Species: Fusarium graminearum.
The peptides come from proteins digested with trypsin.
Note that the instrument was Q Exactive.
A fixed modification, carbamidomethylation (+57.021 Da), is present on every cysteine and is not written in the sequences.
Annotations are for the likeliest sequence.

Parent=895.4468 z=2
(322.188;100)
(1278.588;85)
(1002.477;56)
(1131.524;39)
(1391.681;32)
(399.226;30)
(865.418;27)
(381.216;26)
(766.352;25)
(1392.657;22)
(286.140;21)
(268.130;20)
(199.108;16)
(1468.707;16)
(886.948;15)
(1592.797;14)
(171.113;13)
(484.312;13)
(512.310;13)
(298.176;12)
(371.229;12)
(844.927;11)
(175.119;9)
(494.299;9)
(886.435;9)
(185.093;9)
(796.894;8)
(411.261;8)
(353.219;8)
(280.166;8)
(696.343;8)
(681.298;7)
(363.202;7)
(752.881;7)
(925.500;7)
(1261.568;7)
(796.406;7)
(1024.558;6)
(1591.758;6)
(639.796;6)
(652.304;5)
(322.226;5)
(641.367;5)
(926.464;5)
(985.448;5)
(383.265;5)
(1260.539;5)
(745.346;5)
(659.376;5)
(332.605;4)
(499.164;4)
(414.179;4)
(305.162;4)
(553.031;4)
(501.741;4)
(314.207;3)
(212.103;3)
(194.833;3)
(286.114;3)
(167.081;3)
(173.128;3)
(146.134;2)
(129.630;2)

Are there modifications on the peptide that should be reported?
None.

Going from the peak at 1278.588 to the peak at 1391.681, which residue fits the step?
Difference 113.093, in line with leucine or isoleucine (L/I) (residue mass 113.084).

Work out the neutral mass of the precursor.
Evaluating 2 × (m/z − 1.00728) gives 1788.879 Da.

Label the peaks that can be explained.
{"int PS-H2O": 167.081, "a2": 171.113, "y1": 175.119, "int PS": 185.093, "b2": 199.108, "b3-H2O": 268.130, "int PSL-H2O": 280.166, "b3": 286.140, "int PSL": 298.176, "y2-NH3": 305.162, "int SLI": 314.207, "y2": 322.188, "a4": 371.229, "b4-H2O": 381.216, "b4": 399.226, "int PSLI": 411.261, "int FEH": 414.179, "a5": 484.312, "b5-H2O": 494.299, "y8++": 501.741, "b5": 512.310, "y10++": 639.796, "b6-H2O": 641.367, "y5": 652.304, "b6": 659.376, "y11++": 696.343, "y12++": 752.881, "y6": 766.352, "y13++": 796.406, "y14++": 844.927, "y7": 865.418, "prec-H2O++": 886.435, "prec-NH3++": 886.948, "y8-NH3": 985.448, "y8": 1002.477, "b9": 1024.558, "y9": 1131.524, "y10-NH3": 1261.568, "y10": 1278.588, "y11": 1391.681, "b13": 1468.707}

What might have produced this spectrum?
* TPSLIFEHVNNTDFR [high, 99%]

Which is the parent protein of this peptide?
Casein kinase II subunit alpha (FUG_LOCUS541953, A0A4E9EKC2, Gibberella zeae), residues 101 to 115; the same sequence is also encoded elsewhere (other genes: 1).

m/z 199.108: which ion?
The peak at m/z 199.108 comes from b2, that is, the first 2 residues (TP), charge 1+.